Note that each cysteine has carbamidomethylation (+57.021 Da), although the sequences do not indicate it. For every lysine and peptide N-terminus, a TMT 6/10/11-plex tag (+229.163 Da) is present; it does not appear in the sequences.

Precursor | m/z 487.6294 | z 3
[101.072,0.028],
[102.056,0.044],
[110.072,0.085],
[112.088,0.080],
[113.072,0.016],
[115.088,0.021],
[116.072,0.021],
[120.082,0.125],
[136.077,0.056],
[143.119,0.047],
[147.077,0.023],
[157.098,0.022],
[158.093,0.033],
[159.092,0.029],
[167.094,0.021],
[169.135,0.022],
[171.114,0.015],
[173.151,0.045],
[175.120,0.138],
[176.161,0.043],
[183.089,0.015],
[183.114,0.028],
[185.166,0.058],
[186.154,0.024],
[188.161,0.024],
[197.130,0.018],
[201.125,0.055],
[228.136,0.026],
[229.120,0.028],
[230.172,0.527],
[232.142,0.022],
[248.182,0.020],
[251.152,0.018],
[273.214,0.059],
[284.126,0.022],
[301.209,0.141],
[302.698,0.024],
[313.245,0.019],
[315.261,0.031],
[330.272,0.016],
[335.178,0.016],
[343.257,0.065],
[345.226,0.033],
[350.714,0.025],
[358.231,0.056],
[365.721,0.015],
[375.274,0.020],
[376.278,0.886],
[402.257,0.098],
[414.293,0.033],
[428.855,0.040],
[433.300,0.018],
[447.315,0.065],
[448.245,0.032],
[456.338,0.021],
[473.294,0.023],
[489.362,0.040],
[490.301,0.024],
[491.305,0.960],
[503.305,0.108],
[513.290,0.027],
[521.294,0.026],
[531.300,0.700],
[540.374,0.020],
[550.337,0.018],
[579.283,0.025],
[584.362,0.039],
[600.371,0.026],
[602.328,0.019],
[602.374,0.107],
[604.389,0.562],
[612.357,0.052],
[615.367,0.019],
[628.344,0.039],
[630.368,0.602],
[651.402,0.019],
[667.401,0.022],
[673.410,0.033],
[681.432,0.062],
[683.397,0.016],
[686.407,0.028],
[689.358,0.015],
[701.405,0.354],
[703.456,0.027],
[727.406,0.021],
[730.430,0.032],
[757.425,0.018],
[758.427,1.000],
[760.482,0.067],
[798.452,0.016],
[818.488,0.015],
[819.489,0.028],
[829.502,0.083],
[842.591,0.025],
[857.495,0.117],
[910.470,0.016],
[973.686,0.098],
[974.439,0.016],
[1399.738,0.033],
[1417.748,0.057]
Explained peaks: {"376.278": "y1 +K", "491.305": "y2 +D", "604.389": "y3 +I", "302.698": "y3++", "703.456": "y4 +V", "760.482": "y5 +G", "301.209": "b1 +A", "402.257": "b2 +T", "531.300": "b3 +E", "630.368": "b4 +V", "701.405": "b5 +A", "758.427": "b6 +G", "857.495": "b7 +V", "473.294": "y2-H2O", "513.290": "b3-H2O", "612.357": "b4-H2O", "683.397": "b5-H2O", "273.214": "a1", "503.305": "a3", "602.374": "a4", "673.410": "a5", "730.430": "a6", "829.502": "a7", "143.119": "internal VA-CO", "157.098": "internal GV", "171.114": "internal VA", "201.125": "internal EV-CO", "228.136": "internal VAG", "229.120": "internal EV", "102.056": "E immonium", "230.172": "whole tag"}
Putative peptide: ATEVAGVIDK
Confidence: high
Mods: only the fixed ones; Molecular formula: C59[13C]8H115N13[15N]2O20; Calculated mass: 1459.8652 Da; Mass error: +0.8 ppm; Explained intensity: 75%; Protein match: H-NS histone family protein (H16_B2256, Q0JYY6)

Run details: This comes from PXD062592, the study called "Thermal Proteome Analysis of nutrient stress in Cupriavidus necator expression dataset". This one is from Cupriavidus necator H16. Experimental condition: strain: H16; material: cells. enzyme=trypsin. Acquisition was done on Q Exactive. Peaks come from MaxQuant's processed lists, in which most multiply charged fragments are given as 1+.